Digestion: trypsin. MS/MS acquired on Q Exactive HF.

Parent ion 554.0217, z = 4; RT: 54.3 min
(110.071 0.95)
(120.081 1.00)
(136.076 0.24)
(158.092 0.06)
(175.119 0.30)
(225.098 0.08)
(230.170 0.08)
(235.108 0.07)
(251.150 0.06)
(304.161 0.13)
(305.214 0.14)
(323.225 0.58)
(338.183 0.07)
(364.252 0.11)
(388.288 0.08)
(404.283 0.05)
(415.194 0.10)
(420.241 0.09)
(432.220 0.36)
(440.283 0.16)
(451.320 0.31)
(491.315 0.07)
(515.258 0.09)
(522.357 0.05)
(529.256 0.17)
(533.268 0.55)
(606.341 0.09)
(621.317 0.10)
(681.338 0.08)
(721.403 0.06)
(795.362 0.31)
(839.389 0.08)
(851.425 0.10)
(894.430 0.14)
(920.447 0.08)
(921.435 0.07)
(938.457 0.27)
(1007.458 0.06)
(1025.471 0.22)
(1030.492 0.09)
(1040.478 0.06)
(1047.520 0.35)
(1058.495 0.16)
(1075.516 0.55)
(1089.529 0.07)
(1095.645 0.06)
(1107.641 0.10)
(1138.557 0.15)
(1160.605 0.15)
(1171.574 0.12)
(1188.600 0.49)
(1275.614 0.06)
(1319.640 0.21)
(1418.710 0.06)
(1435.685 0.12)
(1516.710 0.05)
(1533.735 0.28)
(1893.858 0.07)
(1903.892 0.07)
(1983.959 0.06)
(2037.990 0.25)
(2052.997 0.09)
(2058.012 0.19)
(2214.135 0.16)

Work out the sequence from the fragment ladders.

The precursor sits at m/z 554.0217 with charge 4+, so the neutral mass is 2212.058 Da.

y series, read from the C-terminus, beginning at water plus a proton (19.018):
y1 175.119: +156.101 = R
y2 304.161: +129.042 = E
y3 432.220: +128.059 = Q
y4 533.268: +101.048 = T
y6 795.362: +262.094 = a mass that would fit D + F, or M + M
y7 894.430: +99.068 = V
y8 1025.471: +131.041 = M
y9 1138.557: +113.086 = L/I
y10 1275.614: +137.057 = H
Last y -> MH+ (whole peptide): 937.45 = residues not identified by this step

With a proton (1.007) as the starting point, the b ladder from the N-terminus reads:
b1 404.283: +403.276 = V with the terminal +304.21
b2 491.315: +87.032 = S
b3 606.341: +115.026 = D
b5 851.425: +245.084 = a mass that would fit M + N
b6 938.457: +87.032 = S
b7 1075.516: +137.059 = H
b8 1188.600: +113.084 = L/I
b9 1319.640: +131.040 = M
b10 1418.710: +99.070 = V
b11 1533.735: +115.025 = D

Given the precursor mass, the b ion at 1533.735 and the y ion at 533.268 break bonds that are 147.07 apart: F

Partial sequence: (tmtpro)-VSD[gap 245.084]SHLMVDFTQER. I and L are not distinguished.

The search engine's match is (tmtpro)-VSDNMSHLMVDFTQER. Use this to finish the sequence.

- NM: calculated 245.083, observed 245.084
Calculated mass 2212.058 Da; observed 2212.058 Da.

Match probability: 0.99
Peak annotations: 110.07 -> Imm-H; 120.08 -> Imm-F; 158.09 -> y1-NH3; 175.12 -> y1; 225.10 -> int SH; 251.15 -> int HL; 304.16 -> y2; 305.21 -> whole tag; 338.18 -> int SHL; 404.28 -> b1; 415.19 -> y3-NH3; 432.22 -> y3; 491.32 -> b2; 515.26 -> y4-H2O; 529.26 -> b7-H2O^2; 533.27 -> y4; 606.34 -> b3; 795.36 -> y6; 851.43 -> b5; 894.43 -> y7; 920.45 -> b6-H2O; 921.44 -> b6-NH3; 938.46 -> b6; 1007.46 -> y8-H2O; 1025.47 -> y8; 1047.52 -> a7; 1058.50 -> b7-NH3; 1075.52 -> b7; 1138.56 -> y9; 1160.61 -> a8; 1171.57 -> b8-NH3; 1188.60 -> b8; 1275.61 -> y10; 1319.64 -> b9; 1418.71 -> b10; 1516.71 -> b11-NH3; 1533.74 -> b11